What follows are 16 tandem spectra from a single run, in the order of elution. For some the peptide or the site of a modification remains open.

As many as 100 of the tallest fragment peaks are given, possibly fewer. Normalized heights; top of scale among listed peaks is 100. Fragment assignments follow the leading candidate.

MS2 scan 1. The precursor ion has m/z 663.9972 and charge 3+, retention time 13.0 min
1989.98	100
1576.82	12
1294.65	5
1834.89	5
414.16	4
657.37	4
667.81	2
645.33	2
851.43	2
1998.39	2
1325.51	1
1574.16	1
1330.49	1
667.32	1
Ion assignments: none made
Best match: no confident match

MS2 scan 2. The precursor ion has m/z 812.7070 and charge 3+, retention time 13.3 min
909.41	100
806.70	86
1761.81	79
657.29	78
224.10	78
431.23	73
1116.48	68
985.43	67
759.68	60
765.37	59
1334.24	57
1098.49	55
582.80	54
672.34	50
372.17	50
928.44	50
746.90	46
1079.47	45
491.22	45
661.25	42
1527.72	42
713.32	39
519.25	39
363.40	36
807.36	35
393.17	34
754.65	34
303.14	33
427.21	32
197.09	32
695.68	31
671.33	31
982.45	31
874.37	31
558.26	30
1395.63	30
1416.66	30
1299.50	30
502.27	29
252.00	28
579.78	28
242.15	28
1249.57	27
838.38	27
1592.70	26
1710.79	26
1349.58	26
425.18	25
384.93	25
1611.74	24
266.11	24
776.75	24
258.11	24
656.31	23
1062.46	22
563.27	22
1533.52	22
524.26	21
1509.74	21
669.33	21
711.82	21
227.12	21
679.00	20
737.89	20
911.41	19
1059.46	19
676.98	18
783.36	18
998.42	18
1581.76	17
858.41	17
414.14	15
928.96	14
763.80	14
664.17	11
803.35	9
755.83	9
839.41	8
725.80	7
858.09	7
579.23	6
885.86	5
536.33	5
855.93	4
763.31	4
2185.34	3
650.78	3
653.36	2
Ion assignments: b3-H2O = 224.10, y4 = 431.23, y5 = 502.27, b6 = 524.26, b7-H2O = 563.27, y7 = 672.34, y16-NH3++ = 755.83, y8-H2O = 783.36, prec-H2O+++ = 806.70, b10 = 838.38, y9 = 858.41, b20-NH3++ = 874.37, b11 = 909.41, y20++ = 928.44, y11 = 1059.46, b13-NH3 = 1062.46, b13 = 1079.47, y12-H2O = 1098.49, y12 = 1116.48, y16 = 1527.72, y17-NH3 = 1581.76
Best match: GPSGPQGP(+15.99)SGAP(+15.99)GP(+15.99)KGNSGEP(+15.99)GAP(+15.99)GNK 0.35

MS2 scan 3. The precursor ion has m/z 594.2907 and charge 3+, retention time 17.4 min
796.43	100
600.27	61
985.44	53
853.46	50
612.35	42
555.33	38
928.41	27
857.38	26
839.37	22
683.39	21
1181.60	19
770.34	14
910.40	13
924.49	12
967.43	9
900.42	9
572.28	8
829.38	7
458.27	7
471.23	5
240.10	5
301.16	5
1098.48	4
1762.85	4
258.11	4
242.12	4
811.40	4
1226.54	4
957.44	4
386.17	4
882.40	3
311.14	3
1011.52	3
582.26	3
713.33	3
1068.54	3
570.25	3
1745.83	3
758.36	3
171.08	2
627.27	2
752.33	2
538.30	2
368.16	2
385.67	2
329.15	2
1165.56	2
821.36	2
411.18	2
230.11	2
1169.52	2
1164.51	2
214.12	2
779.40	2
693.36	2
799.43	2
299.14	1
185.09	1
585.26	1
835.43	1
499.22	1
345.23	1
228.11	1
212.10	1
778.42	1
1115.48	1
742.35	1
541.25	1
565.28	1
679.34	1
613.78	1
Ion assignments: internal P(+15.99)G = 171.08, internal P(+15.99)A = 185.09, internal GSP(+15.99)-H2O = 240.10, internal AGP(+15.99) = 242.12, internal GSP(+15.99) = 258.11, internal GP(+15.99)AG = 299.14, y3 = 345.23, b8++ = 385.67, internal P(+15.99)GSAG = 386.17, y4 = 458.27, b5 = 471.23, y5-NH3 = 538.30, y5 = 555.33, a6 = 572.28, b6-H2O = 582.26, b13++ = 585.26, b6 = 600.27, y6 = 612.35, b14++ = 613.78, y7 = 683.39, b8-H2O = 752.33, b8 = 770.34, y8-NH3 = 779.40, y8 = 796.43, a9 = 829.38, b9-H2O = 839.37, y9 = 853.46, b9 = 857.38, a10 = 900.42, b10-H2O = 910.40, y10 = 924.49, b10 = 928.41, a11 = 957.44, b11-H2O = 967.43, b11 = 985.44, y11 = 1011.52, y12 = 1068.54, b12 = 1098.48, b13 = 1169.52, y13 = 1181.60, b14 = 1226.54
Best match: RGSP(+15.99)GEP(+15.99)GSAGP(+15.99)AGPP(+15.99)GLR 0.70

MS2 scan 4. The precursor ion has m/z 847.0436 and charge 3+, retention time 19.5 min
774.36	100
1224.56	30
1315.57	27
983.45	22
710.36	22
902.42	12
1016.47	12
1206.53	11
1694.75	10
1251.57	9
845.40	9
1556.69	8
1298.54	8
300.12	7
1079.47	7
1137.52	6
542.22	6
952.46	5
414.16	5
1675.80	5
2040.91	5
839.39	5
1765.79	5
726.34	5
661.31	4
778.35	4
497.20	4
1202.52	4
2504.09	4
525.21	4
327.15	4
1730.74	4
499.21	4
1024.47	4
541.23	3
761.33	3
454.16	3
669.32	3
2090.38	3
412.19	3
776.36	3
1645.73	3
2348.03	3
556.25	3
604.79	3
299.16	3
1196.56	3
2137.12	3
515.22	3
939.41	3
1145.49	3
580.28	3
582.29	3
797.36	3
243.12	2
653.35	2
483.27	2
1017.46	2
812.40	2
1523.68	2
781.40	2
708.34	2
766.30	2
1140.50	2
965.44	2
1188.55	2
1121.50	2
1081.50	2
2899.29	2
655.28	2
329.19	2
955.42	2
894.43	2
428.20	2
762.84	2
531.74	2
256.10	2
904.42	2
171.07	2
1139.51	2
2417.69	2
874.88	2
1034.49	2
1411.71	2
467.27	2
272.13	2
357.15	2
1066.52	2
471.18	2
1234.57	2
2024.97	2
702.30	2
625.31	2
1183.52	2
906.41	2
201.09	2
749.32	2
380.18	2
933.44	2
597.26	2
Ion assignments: internal SP(+15.99) = 201.09, internal P(+15.99)GE = 300.12, y3 = 329.19, internal P(+15.99)GEN = 414.16, internal P(+15.99)GENG = 471.18, b6 = 499.21, b12-H2O++ = 531.74, internal P(+15.99)GENGA = 542.22, b7 = 556.25, internal P(+15.99)KGEPG = 582.29, y6 = 661.31, y7-CH4SO = 710.36, y7 = 774.36, y8-CH4SO = 781.40, b9 = 797.36, y8 = 845.40, b20-NH3++ = 874.88, y9 = 902.42, y10-CH4SO = 952.46, b11-H2O = 965.44, b11 = 983.45, y10 = 1016.47, b13 = 1137.52, y11 = 1145.49, a14 = 1196.56, y12 = 1202.52, b14-H2O = 1206.53, b14 = 1224.56, y13-NH3 = 1298.54, y13 = 1315.57, b17 = 1523.68, y16 = 1556.69, b19 = 1694.75, b20 = 1765.79, y21 = 2040.91
Best match: GDTGPAGP(+15.99)KGEPGSP(+15.99)GENGAP(+15.99)GQM(+15.99)GPR 0.50; GDTGP(+15.99)AGPKGEPGSP(+15.99)GENGAP(+15.99)GQM(+15.99)GPR 0.20
Too few site-determining ions to place the modification firmly.

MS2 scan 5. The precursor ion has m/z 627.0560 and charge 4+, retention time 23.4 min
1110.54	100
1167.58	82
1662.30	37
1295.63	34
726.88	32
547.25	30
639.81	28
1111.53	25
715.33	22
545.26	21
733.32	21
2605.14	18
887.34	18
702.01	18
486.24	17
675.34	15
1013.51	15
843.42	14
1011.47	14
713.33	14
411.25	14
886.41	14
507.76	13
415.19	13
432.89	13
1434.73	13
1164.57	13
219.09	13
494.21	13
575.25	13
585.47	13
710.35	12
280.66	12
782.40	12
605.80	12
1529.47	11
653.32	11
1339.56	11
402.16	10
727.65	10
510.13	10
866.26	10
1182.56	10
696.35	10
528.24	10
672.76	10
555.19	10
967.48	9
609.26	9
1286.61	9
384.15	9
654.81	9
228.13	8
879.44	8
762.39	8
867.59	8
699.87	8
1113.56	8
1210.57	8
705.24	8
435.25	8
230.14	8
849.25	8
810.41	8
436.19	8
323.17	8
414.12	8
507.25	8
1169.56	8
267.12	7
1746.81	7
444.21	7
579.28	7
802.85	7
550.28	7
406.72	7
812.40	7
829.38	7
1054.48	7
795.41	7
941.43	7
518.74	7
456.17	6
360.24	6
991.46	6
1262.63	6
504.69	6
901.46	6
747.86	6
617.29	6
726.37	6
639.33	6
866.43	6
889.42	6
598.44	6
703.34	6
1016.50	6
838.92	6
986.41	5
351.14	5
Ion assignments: internal AGV = 228.13, y3 = 360.24, b5-H2O = 384.15, b5 = 402.16, b9++ = 415.19, internal EEGK = 444.21, y10++ = 507.25, b12-H2O++ = 518.74, b13-H2O++ = 547.25, b14++ = 605.80, y13-H2O++ = 639.33, y13-NH3++ = 639.81, y6 = 675.34, y22+++ = 702.01, y15++ = 726.37, y17++ = 810.41, b9 = 829.38, y18++ = 838.92, y8 = 843.42, y10 = 1013.51, b12 = 1054.48, y11 = 1110.54, y12 = 1167.58, b14 = 1210.57, y13 = 1295.63
Best match: GDTGAKGEP(+15.99)GPAGVQGPP(+15.99)GPAGEEGKR 0.35

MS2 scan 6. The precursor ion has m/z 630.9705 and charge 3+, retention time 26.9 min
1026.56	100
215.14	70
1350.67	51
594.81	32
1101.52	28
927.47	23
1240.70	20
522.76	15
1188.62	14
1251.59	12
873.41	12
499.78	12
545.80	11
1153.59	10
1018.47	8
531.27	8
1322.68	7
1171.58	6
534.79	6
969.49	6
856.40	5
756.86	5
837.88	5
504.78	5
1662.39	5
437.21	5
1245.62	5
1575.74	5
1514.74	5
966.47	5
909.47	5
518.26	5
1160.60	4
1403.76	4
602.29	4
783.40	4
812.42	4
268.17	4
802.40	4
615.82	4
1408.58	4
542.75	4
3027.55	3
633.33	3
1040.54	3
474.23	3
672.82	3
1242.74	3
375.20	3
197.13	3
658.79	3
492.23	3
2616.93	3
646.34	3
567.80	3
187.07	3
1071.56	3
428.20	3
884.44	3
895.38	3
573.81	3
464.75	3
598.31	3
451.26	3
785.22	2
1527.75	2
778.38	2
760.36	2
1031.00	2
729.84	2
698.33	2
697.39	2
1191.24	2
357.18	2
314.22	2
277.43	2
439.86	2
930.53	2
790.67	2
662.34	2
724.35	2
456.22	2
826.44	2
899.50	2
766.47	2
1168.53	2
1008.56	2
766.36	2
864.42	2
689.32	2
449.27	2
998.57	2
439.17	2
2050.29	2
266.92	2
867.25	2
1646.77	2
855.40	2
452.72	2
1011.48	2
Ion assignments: none made
Best match: no reliable match

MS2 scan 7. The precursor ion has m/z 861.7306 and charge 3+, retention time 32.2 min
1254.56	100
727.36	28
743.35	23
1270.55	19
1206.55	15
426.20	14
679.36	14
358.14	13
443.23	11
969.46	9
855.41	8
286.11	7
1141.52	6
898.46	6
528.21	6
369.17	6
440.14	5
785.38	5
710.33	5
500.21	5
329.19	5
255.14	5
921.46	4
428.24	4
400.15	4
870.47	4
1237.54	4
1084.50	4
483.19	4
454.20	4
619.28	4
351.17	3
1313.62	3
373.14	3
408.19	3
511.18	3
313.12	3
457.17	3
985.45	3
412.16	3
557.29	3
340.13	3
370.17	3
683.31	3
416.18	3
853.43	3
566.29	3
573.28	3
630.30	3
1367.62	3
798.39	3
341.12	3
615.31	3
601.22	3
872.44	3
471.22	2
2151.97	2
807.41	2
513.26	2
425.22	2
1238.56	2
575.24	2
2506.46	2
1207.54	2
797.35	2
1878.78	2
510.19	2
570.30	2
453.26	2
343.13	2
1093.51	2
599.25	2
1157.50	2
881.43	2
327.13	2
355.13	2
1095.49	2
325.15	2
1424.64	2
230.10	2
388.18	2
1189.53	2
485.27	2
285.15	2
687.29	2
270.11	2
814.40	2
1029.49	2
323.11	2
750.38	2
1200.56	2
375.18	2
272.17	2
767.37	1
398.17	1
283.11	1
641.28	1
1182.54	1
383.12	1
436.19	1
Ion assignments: none made
Best match: not identified

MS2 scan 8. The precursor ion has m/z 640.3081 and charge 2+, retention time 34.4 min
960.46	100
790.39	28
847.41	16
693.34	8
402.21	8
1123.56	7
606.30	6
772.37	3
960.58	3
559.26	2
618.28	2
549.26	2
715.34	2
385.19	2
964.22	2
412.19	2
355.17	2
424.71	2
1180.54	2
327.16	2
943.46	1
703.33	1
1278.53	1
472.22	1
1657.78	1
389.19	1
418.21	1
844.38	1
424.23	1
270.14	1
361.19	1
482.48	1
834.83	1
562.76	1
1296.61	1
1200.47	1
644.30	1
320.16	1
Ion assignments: b3 = 320.16, y4-NH3 = 385.19, y4 = 402.21, b5-H2O = 472.22, y6 = 606.30, y7 = 693.34, y8-H2O = 772.37, y8 = 790.39, y9 = 847.41, y10 = 960.46, y12 = 1180.54
Best match: VGYP(+15.99)GPSGFP(+15.99)GGR 0.75

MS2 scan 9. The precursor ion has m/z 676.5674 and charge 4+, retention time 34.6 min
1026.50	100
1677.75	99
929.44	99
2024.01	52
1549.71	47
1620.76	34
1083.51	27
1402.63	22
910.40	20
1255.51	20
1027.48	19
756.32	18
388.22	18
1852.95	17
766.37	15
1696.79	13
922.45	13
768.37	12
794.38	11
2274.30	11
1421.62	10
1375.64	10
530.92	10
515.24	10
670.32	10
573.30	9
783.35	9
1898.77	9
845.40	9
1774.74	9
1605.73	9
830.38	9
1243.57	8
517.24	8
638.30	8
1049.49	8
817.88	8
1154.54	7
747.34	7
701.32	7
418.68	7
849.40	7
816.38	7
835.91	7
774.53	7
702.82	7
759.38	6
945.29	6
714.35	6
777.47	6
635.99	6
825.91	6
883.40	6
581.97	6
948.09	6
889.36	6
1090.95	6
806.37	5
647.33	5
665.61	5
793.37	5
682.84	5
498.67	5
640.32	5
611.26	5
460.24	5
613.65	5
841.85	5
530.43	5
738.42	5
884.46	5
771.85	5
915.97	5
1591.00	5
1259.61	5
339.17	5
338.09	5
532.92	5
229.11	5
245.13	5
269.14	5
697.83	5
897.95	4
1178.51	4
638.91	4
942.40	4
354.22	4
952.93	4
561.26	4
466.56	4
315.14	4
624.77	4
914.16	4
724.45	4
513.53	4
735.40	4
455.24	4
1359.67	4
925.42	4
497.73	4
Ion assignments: y4 = 388.22, b9-NH3++ = 418.68, y6 = 573.30, y7-H2O = 670.32, b8 = 756.32, y8 = 759.38, y9 = 816.38, b19-H2O++ = 830.38, b10 = 910.40, y10 = 929.44, y11 = 1026.50, y12 = 1083.51, y13 = 1154.54, b28++ = 1243.57, b16 = 1402.63, b17 = 1549.71, b18 = 1620.76, b19 = 1677.75, y19 = 1696.79
Best match: GAP(+15.99)GDRGEPGPP(+15.99)GPAGFAGPP(+15.99)GADGQP(+15.99)GAK 0.35

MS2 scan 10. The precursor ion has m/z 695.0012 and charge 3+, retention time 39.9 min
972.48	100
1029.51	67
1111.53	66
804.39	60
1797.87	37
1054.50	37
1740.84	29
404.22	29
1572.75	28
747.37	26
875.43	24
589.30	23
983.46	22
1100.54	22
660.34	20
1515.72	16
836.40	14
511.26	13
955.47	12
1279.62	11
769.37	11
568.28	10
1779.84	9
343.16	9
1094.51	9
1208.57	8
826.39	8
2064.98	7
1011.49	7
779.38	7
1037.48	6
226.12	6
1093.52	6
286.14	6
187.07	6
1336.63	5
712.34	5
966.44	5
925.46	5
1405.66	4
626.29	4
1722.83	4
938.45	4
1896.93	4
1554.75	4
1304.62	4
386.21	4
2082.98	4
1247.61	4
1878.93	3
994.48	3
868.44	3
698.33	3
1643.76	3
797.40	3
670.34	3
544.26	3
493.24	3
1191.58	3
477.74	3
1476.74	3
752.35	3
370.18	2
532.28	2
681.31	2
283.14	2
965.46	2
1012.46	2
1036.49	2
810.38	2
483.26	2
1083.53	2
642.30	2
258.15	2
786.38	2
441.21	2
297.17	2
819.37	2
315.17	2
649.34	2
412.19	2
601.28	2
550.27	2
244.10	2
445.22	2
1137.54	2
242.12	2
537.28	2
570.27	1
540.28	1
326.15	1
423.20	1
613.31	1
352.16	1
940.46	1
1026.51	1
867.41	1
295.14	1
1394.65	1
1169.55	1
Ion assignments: none made
Best match: unknown

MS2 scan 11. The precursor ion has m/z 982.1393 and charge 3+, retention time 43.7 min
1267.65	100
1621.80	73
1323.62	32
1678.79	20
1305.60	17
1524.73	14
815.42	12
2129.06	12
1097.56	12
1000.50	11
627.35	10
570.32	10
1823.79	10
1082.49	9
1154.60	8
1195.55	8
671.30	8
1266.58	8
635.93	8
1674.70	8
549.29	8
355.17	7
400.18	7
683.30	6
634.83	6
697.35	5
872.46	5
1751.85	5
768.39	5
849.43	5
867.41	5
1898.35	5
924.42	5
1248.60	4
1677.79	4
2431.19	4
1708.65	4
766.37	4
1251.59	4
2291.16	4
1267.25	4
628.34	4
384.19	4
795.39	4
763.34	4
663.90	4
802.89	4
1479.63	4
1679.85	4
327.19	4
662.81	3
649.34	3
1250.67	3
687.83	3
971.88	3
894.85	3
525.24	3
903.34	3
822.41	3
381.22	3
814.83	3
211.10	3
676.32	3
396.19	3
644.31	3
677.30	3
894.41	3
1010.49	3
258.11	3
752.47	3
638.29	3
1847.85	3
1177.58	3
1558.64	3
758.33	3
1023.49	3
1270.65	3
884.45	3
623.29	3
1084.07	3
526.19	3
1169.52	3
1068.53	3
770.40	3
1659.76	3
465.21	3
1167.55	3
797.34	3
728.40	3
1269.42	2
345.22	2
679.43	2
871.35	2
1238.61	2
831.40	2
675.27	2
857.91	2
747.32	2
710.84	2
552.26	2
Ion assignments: internal PP(+15.99) = 211.10, y3 = 345.22, internal TGPQ = 384.19, internal P(+15.99)GPQ = 396.19, b5 = 400.18, y11++ = 549.29, y6 = 627.35, b8 = 671.30, y15-H2O++ = 697.35, y7 = 728.40, b9 = 758.33, b10-H2O = 797.34, y17-NH3++ = 802.89, y8 = 815.42, y18-NH3++ = 831.40, y9 = 872.46, b11-H2O = 894.41, y10 = 1000.50, b13 = 1082.49, y11 = 1097.56, y12 = 1154.60, b14 = 1195.55, b15-H2O = 1248.60, b15 = 1266.58, y13 = 1267.65, b16-H2O = 1305.60, b16 = 1323.62, y16 = 1524.73, y17 = 1621.80, b20-H2O = 1659.76, b20 = 1677.79, y18 = 1678.79, b22 = 1847.85
Best match: GPTGSP(+15.99)GTSGPP(+15.99)GLAGPP(+15.99)GSP(+15.99)GPQGSTGPQGIR 0.70

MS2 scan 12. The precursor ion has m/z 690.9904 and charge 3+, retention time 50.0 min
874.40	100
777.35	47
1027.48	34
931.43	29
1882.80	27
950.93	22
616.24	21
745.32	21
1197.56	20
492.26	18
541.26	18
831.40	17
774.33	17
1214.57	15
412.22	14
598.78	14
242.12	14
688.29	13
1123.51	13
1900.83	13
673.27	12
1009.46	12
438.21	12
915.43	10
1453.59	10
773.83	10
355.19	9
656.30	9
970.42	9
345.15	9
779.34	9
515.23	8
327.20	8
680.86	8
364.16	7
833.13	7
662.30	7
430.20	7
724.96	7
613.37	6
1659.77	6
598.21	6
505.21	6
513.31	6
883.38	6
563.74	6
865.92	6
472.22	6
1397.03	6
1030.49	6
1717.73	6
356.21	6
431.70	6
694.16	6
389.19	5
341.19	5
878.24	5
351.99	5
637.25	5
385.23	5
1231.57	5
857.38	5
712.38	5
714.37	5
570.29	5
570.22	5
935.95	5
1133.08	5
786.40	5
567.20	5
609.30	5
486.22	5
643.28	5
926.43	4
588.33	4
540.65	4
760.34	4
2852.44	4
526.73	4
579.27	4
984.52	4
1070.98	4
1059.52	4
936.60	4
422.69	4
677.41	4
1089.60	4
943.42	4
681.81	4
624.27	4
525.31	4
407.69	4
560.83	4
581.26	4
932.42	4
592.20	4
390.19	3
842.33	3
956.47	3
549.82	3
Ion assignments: internal P(+15.99)GA = 242.12, b4 = 341.19, y7++ = 389.19, b5 = 412.22, y4 = 492.26, b6 = 525.31, internal P(+15.99)GALGE = 541.26, y12-NH3++ = 598.78, y14++ = 745.32, y7-NH3 = 760.34, y15++ = 773.83, y15++ iso1 = 774.33, y7 = 777.35, y8-NH3 = 857.38, y8 = 874.40, b10 = 915.43, y9 = 931.43, y19++ = 950.93, b12-NH3 = 1123.51, b13 = 1197.56, y16 = 1659.77, y19 = 1900.83
Best match: GLP(+15.99)GALGEM(+15.99)GPQGPP(+15.99)GDP(+15.99)GFR 0.70

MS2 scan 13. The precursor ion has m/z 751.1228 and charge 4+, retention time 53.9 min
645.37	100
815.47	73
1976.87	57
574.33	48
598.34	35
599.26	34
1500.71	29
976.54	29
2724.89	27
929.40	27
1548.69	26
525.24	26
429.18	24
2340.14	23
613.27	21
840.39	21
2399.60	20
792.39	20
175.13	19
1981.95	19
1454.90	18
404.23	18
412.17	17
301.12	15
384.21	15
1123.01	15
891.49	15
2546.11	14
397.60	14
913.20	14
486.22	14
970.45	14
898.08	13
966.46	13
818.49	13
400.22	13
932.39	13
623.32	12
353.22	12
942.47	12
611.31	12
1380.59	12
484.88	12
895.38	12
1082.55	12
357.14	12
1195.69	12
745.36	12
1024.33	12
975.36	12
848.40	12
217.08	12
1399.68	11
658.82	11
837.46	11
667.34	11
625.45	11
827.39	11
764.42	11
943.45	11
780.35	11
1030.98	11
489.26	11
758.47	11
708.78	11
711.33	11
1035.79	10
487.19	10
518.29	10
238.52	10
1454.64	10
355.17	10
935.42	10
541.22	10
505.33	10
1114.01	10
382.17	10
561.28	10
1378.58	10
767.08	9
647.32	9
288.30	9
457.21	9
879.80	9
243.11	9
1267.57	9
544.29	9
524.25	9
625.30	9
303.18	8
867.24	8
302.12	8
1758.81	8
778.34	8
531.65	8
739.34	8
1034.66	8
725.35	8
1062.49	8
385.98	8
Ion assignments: y3 = 303.18, internal P(+15.99)P(+15.99)GA = 355.17, y4 = 404.23, b5 = 429.18, b10++ = 457.21, internal P(+15.99)GAQGP = 524.25, internal PP(+15.99)GSP(+15.99)G = 525.24, y6 = 574.33, y13++ = 598.34, y7 = 645.37, y8 = 758.47, y9 = 815.47, b10-H2O = 895.38, b25-NH3++ = 1114.01, y13 = 1195.69, b14 = 1267.57, b15-NH3 = 1378.58, b22 = 1976.87
Best match: GDAGQP(+15.99)GEKGP(+15.99)P(+15.99)GAQGPP(+15.99)GSP(+15.99)GPLGIAGLTGAR 0.30

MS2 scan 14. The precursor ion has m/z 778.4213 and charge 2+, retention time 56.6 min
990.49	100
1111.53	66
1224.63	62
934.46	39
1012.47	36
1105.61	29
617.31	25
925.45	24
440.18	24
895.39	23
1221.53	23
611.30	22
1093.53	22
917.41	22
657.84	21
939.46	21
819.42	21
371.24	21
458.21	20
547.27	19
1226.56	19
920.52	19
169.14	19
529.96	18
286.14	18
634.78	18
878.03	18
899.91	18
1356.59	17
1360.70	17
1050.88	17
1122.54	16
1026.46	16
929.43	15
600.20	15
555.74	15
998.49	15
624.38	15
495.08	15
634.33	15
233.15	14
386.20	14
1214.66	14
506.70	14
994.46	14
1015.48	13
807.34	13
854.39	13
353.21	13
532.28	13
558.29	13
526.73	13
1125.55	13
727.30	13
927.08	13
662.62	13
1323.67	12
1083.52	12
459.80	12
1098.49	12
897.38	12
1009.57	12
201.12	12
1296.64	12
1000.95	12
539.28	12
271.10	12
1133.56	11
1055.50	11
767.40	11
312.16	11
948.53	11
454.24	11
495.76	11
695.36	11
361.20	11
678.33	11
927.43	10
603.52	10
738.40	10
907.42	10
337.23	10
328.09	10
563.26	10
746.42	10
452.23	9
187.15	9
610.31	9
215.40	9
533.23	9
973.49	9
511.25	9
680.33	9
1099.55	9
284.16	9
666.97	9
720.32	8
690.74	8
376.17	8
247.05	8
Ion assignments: y2 = 233.15, b12-H2O++ = 547.27, b9 = 854.39, b10-H2O = 907.42, b10 = 925.45, b11-H2O = 994.46, b11 = 1012.47, b12-H2O = 1093.53, b12 = 1111.53, b13 = 1224.63, b14 = 1323.67
Best match: VVSGSGTHEASVLVTI 0.75

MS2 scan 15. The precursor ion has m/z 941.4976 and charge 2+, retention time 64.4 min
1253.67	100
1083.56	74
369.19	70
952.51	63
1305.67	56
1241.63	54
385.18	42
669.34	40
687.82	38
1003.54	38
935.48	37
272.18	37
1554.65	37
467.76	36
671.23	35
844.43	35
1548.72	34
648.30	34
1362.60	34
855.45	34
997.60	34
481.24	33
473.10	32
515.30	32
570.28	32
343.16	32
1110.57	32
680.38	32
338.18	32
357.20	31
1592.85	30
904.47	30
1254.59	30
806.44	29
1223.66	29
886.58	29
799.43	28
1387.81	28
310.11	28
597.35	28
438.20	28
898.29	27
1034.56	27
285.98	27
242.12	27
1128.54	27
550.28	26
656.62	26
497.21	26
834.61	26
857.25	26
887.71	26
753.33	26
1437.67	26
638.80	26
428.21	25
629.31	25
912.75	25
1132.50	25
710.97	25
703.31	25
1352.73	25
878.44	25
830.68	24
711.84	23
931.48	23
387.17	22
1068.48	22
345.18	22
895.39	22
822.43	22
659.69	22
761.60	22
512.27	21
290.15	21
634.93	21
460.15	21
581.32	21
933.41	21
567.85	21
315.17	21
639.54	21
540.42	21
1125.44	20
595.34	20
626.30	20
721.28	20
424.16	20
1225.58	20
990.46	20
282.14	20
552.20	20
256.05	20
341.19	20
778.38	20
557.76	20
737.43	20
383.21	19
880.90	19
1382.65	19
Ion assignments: b4 = 315.17, y10-H2O++ = 467.76, b7 = 629.31, b9 = 799.43, y10-NH3 = 935.48, y10 = 952.51, y11 = 1083.56, y13 = 1253.67, y14 = 1352.73
Best match: SGLGSQVGLMP(+15.99)GSVGPIGPR 0.20; SGLGSQVGLMPGSVGPIGP(+15.99)R 0.15
Too few site-determining ions to place the modification firmly.

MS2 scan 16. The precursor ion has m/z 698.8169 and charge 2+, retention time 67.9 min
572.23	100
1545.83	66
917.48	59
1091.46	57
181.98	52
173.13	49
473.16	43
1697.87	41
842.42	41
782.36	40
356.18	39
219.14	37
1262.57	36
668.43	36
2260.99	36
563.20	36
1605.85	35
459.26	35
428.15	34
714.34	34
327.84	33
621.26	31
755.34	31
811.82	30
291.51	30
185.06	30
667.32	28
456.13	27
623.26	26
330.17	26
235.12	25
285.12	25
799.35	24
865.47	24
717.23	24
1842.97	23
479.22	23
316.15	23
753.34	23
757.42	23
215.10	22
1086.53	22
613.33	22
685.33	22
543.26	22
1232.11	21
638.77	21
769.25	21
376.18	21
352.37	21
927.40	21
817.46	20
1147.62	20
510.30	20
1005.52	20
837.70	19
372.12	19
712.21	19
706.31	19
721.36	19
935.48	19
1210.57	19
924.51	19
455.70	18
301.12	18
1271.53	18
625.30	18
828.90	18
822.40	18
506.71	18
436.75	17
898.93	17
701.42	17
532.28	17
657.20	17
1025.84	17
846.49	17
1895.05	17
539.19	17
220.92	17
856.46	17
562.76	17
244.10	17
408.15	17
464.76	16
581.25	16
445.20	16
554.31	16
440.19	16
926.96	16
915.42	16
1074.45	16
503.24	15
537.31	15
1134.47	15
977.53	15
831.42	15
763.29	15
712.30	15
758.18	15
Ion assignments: b4-NH3 = 456.13, b4 = 473.16, b5 = 572.23, b6 = 685.33, y6 = 712.30, b7 = 799.35, b9-NH3 = 1074.45, b9 = 1091.46
Best match: DNENVINEYSSI 0.45

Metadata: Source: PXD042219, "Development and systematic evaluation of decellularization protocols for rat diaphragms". The sample material stems from Rattus norvegicus. The study compares decellularization protocols for rat diaphragms using 1% or 0.1% sodium dodecyl sulfate or 4% sodium deoxycholate, applied by orbital shaking or retrograde perfusion through the vena cava. Decellularized matrices were assessed by DNA quantification, biomechanics, histology, electron microscopy and proteomics. Enzyme used for proteolysis: trypsin. These spectra were measured on impact II.